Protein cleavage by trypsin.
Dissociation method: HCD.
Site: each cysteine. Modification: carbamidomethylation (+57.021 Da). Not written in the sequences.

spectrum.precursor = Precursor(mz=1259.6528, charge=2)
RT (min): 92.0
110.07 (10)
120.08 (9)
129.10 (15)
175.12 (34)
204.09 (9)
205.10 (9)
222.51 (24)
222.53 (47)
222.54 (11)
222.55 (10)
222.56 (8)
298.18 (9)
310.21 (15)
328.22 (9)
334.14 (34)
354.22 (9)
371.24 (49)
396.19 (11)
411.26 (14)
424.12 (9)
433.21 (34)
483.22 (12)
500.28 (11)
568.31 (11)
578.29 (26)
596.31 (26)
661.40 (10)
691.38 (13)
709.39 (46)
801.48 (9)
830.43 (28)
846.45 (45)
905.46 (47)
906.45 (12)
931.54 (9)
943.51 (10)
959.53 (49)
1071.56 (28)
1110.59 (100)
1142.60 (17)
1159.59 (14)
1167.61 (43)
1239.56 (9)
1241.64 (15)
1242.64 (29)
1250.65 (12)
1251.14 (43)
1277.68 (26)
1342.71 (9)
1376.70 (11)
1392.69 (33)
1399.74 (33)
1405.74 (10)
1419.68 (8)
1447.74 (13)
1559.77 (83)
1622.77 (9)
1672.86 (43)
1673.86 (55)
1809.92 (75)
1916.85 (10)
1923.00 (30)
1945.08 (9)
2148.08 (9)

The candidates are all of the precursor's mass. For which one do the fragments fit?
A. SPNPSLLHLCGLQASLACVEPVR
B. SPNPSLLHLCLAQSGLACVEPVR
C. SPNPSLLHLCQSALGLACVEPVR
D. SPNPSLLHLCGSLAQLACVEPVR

(D)
b and y ions with a match: 21 for A, 20 for B, 20 for C and 25 for D.

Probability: 99%
Annotated peaks: 110.07 = H immonium; 175.12 = y1+; 298.18 = internal PSL; 354.22 = y3-NH3+; 371.24 = y3+; 396.19 = b4+; 411.26 = internal PSLL; 483.22 = b5+; 500.28 = y4+; 568.31 = a6+; 578.29 = b6-H2O+; 596.31 = b6+; 661.40 = internal PSLLHL; 691.38 = b7-H2O+; 709.39 = b7+; 830.43 = y7+; 846.45 = b8+; 905.46 = y16++; 931.54 = a9+; 943.51 = y8+; 959.53 = b9+; 1071.56 = y9+; 1110.59 = y20++; 1142.60 = y10+; 1167.61 = y21++; 1250.65 = precursor-H2O++; 1251.14 = precursor-NH3++; 1342.71 = y12+; 1376.70 = b13+; 1399.74 = y13+; 1447.74 = b14+; 1559.77 = y14+; 1672.86 = y15+; 1673.86 = y15+ iso1; 1809.92 = y16+; 1923.00 = y17+; 2148.08 = b20+